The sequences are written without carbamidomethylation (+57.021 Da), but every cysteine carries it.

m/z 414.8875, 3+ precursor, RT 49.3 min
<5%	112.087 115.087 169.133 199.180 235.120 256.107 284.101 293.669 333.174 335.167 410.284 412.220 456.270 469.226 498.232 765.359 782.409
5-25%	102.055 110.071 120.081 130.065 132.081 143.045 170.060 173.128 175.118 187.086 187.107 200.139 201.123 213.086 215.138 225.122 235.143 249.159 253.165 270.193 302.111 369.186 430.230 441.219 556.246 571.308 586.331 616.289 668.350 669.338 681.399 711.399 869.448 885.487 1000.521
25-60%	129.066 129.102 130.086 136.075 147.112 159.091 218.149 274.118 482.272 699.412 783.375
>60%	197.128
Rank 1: EIDWLRPDAK
Reliability: 0.99
Modifications: none
Elemental formula: C56H87N15O17
Theoretical neutral mass: 1241.6404 Da
Precursor mass error: +0.2 ppm
Intensity explained: 42%
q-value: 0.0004
Protein: S-adenosylmethionine synthase (metK, A0AA87NRU6)
Position in protein: 162-171
Order taken from the database: E1-I2
Fragment annotation:
* 218.149 = y2
* 159.091 = imm(W)
* 129.102 = y1-H2O
* 699.412 = y6
* 147.112 = y1
* 130.086 = y1-NH3
* 482.272 = int. LRPD
* 215.138 = a2
* 201.123 = y2-NH3
* 885.487 = y7
* 225.122 = b2-H2O
* 1000.521 = y8
* 369.186 = int. RPD
* 200.139 = y2-H2O
* 586.331 = y5
* 430.230 = y4
* 102.055 = a1
* 681.399 = y6-H2O
* 112.087 = imm(R-NH3)
* 456.270 = int. WLR
* 333.174 = y3
* 412.220 = y4-H2O
* 293.669 = y5^2
Probable co-eluting peptide: VYLSILDHER, charge 3, m/z 415.56; its peaks: y1 175.118, y3 441.219, y4 556.246, y6 782.409, y7 869.448

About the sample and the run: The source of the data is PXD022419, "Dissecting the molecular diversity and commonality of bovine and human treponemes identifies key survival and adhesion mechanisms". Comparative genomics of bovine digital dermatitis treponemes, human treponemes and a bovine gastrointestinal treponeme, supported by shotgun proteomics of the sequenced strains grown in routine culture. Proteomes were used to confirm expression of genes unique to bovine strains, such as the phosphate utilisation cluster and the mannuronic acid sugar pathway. Experimental condition: material: cell pellet. Proteolysis was carried out with trypsin. The instrument was Q Exactive.